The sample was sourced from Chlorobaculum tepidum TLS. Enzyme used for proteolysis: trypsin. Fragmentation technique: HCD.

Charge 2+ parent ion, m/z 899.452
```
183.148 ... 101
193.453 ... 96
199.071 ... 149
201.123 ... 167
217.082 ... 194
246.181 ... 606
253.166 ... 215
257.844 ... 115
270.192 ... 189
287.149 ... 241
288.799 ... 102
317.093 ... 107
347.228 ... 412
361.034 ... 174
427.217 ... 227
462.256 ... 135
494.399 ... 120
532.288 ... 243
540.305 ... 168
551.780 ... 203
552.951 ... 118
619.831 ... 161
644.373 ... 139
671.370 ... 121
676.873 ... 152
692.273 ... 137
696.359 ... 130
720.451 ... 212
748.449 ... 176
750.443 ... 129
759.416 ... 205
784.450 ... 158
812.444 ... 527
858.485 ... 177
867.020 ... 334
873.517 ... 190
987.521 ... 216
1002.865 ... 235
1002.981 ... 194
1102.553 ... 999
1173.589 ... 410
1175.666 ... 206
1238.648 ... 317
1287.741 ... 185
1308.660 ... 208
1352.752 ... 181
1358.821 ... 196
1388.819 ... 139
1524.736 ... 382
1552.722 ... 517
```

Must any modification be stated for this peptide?
Nope.

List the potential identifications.
FRLDLGGVEDAYSEVK
Match confidence: 0.99

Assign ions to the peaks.
246.181  y2+
287.149  b2-NH3+
462.256  y4+
532.288  b4+
551.780  b10++
696.359  y6+
759.416  b7+
858.485  b8+
987.521  b9+
1102.553  b10+
1173.589  b11+
1524.736  a14+
1552.722  b14+